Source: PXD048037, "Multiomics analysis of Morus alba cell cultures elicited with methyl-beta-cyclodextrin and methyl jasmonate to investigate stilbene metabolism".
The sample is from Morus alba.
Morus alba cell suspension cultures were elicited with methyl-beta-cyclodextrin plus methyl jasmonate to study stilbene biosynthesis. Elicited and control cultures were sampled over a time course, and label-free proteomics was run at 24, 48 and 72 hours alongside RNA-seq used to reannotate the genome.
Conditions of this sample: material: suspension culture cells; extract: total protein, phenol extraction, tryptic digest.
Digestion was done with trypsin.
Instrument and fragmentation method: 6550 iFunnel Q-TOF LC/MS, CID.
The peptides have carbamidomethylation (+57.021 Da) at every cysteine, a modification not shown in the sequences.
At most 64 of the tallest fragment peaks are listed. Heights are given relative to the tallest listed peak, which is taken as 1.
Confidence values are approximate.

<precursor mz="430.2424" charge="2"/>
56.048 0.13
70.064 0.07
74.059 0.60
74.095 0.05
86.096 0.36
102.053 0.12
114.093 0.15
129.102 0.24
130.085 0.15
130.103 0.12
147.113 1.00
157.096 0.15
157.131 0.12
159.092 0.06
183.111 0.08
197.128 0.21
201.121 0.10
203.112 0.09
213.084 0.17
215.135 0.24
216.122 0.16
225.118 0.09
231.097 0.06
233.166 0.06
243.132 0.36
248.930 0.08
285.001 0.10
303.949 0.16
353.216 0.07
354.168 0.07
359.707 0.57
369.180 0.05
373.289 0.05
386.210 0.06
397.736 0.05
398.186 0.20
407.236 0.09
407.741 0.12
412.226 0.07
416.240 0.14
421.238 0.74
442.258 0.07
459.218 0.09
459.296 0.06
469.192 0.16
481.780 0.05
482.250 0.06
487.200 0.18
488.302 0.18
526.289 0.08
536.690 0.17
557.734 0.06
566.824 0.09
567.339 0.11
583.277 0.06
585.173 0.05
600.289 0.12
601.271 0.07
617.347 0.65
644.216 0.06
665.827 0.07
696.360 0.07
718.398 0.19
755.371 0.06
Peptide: [Formyl]-LTEDILK
Chance of being right: 0.80
Competing matches: none in contention
Precursor neutral mass: 858.470 Da
Marked peaks: immonium T = 74.06; immonium L/I = 86.10; a(1) = 114.09; y(1)-H2O = 129.10; y(1)-NH3 = 130.09; y(1) = 147.11; int. TE-H2O = 213.08; a(2) = 215.14; int. TE = 231.10; b(2) = 243.13; b(3)-H2O = 354.17; y(6)²⁺ = 359.71; p-H2O²⁺ = 421.24; b(4)-H2O = 469.19; b(4) = 487.20; y(4) = 488.30; b(5) = 600.29; y(5) = 617.35; y(6) = 718.40